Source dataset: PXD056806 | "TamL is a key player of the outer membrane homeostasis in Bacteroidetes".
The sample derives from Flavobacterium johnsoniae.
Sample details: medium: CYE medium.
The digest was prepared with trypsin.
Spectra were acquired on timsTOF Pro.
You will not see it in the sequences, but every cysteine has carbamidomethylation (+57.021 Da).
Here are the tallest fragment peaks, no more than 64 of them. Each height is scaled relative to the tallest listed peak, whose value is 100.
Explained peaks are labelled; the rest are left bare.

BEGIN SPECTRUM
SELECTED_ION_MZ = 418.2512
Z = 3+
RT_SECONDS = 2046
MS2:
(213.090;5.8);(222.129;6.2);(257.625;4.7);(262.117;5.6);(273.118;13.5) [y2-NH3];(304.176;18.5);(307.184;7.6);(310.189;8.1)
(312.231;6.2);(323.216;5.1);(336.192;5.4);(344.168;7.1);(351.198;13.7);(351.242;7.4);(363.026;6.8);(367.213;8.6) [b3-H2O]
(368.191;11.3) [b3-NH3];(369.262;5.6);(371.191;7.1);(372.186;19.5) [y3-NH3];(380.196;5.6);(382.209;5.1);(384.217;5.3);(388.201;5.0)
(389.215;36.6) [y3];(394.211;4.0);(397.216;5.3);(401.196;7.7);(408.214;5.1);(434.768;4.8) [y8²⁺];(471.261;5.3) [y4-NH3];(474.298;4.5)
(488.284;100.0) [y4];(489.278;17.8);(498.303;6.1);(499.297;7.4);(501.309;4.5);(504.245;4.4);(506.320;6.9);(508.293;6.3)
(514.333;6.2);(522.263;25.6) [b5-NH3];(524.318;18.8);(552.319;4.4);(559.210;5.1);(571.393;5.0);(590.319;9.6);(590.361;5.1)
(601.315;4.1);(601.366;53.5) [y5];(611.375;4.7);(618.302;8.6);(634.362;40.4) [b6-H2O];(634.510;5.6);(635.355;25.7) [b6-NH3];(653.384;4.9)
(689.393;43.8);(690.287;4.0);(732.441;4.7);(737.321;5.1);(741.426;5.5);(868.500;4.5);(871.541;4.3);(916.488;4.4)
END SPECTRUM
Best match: QKQPGLIVVDR [very likely]
Modified residues: none | Mass error: +1.5 ppm